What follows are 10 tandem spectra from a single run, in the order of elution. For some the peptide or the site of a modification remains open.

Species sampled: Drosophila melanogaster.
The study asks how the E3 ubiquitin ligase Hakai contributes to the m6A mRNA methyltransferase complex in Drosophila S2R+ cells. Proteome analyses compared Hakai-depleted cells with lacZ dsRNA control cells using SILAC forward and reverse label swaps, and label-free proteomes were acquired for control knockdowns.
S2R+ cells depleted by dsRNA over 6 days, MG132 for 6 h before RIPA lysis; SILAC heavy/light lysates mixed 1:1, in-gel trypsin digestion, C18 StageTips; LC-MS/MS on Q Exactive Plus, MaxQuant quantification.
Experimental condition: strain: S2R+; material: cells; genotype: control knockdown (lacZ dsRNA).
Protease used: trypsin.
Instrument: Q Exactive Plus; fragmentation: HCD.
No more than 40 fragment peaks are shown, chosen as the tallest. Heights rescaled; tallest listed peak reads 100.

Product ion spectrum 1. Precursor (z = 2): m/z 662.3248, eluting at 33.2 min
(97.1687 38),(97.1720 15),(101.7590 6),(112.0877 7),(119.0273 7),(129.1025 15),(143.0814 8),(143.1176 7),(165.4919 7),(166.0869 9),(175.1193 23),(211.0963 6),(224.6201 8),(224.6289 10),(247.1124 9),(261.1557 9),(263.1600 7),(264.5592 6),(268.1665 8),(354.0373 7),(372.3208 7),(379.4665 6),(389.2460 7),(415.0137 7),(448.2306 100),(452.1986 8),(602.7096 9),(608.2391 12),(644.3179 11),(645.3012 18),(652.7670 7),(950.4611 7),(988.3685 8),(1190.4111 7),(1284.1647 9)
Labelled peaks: no assignments
Rank 1: unknown

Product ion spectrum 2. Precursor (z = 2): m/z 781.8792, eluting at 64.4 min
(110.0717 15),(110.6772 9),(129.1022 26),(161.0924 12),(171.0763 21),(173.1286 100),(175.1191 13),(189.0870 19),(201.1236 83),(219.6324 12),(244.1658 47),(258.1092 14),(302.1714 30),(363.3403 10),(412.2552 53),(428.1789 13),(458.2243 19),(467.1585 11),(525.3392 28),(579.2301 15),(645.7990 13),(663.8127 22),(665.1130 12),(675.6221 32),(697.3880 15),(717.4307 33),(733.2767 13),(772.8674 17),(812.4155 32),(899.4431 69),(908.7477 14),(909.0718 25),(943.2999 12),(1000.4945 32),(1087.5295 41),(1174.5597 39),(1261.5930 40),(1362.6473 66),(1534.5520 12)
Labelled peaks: no assignments
Rank 1: unidentified

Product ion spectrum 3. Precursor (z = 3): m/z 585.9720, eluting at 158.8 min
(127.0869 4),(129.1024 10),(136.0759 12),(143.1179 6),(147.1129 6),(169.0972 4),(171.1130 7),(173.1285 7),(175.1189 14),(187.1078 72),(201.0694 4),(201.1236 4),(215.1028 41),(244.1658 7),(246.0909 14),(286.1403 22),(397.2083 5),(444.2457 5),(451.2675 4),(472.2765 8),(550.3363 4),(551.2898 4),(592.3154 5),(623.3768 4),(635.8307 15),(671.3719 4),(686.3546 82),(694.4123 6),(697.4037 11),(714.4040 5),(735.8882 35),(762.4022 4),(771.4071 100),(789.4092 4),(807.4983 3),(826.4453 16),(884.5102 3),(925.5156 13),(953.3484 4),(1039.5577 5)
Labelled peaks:
136.0759	immonium Y
143.1179	int. VA-CO
171.1130	int. VA
173.1285	int. VT-CO
175.1189	y1
187.1078	a2
201.1236	int. VT
215.1028	b2
286.1403	b3
592.3154	y9(2+)
635.8307	y10(2+)
686.3546	y11(2+)
735.8882	y12(2+)
762.4022	y13-H2O(2+)
771.4071	y13(2+)
Rank 1: DVAVTSSNIFEYVRR
Chance of being right: 90%
Competing matches: none close
Modified residues: none
Precursor mass error: -0.6 ppm
Organism: Drosophila melanogaster

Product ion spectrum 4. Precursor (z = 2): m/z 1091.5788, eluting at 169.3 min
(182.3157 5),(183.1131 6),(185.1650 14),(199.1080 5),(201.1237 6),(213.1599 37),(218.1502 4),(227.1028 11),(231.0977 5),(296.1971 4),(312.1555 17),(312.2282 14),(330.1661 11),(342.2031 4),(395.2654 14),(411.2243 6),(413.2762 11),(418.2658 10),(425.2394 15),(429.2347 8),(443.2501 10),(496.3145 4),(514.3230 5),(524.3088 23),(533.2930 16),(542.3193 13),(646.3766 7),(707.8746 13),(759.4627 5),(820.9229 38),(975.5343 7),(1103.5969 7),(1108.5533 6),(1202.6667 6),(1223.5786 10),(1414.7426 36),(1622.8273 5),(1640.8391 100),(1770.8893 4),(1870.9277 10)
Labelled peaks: no assignments
Rank 1: not identified

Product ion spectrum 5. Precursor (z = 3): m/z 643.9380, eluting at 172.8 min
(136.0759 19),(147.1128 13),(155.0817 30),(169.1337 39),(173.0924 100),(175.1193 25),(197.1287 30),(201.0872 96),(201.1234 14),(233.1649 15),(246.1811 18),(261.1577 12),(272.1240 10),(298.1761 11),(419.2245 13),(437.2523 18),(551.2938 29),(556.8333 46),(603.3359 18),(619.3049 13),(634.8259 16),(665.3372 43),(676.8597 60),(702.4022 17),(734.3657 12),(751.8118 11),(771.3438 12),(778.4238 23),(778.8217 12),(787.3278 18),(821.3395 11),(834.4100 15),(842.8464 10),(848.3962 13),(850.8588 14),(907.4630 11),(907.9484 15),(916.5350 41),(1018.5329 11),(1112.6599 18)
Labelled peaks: no assignments
Rank 1: no confident match

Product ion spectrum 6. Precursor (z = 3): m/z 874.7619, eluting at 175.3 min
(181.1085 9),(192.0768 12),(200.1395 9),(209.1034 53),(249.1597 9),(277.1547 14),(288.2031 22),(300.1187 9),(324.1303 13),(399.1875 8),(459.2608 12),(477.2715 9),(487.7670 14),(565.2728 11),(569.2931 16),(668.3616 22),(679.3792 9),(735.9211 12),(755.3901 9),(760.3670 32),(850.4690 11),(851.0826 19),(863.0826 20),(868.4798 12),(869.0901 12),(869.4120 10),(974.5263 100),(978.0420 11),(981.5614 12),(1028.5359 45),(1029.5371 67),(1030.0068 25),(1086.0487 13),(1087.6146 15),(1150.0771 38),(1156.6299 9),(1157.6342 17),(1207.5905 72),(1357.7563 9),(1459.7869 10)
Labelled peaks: no assignments
Rank 1: no confident match
Some peaks fit a peptide that may have been co-isolated: SPDVVAVPADKELTIIPTQATSTIR, 3+, precursor 874.82. Ions: y2 288.2031, b3 300.1187, b4 399.1875, b6 569.2931, b7 668.3616, y9 974.5263, y10 1087.6146

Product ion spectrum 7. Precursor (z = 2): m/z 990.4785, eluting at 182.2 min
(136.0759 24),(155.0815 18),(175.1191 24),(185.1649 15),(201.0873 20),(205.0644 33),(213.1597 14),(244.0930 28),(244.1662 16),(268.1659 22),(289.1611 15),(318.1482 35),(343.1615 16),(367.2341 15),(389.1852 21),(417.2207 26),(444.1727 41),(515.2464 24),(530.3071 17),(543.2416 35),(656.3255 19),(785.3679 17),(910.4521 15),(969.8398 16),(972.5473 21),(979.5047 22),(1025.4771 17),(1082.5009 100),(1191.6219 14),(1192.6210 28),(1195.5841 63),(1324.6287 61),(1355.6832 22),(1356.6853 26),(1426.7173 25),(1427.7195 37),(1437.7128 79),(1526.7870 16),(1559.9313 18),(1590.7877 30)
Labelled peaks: no assignments
Rank 1: no peptide assigned
Some peaks fit a peptide that may have been co-isolated: GM(ox)LAYAYNVTM(ox)SLIQNR, 2+, precursor 988.98. Ions: y1 175.1191, b2 205.0644, y2 289.1611, b3 318.1482, b4 389.1852, y3 417.2207, y4 530.3071, y10 1191.6219

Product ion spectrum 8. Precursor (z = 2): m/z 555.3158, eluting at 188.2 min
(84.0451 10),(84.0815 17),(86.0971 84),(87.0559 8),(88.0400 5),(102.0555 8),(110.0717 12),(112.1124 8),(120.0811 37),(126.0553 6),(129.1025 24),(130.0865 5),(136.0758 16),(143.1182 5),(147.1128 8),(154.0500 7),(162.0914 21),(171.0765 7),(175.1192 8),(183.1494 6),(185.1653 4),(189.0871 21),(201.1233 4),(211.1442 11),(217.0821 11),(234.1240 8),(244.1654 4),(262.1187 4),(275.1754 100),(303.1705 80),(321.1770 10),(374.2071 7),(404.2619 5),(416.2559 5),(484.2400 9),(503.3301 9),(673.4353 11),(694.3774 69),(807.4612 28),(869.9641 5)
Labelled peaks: no assignments
Rank 1: unidentified

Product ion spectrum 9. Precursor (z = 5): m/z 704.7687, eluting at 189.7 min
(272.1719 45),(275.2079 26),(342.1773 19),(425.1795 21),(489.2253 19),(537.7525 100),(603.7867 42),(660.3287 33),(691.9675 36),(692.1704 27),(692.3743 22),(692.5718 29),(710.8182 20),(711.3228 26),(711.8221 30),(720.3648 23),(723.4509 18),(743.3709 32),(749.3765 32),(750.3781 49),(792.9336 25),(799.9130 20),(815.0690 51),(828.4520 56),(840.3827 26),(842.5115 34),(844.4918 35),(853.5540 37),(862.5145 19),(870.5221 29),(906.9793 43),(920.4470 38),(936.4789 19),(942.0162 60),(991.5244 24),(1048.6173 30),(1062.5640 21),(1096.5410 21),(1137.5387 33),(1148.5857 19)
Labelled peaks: no assignments
Rank 1: no peptide assigned

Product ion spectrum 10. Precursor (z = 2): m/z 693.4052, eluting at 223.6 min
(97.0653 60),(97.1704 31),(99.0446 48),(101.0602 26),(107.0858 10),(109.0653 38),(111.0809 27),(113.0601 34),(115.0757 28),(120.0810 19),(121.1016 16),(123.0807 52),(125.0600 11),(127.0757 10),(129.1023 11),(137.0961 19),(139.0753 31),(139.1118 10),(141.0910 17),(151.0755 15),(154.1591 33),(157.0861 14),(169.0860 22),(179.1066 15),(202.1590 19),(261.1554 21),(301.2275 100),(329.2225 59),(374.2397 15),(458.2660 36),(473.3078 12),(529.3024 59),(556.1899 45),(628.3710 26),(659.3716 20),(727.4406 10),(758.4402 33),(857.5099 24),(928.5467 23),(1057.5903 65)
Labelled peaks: no assignments
Rank 1: unidentified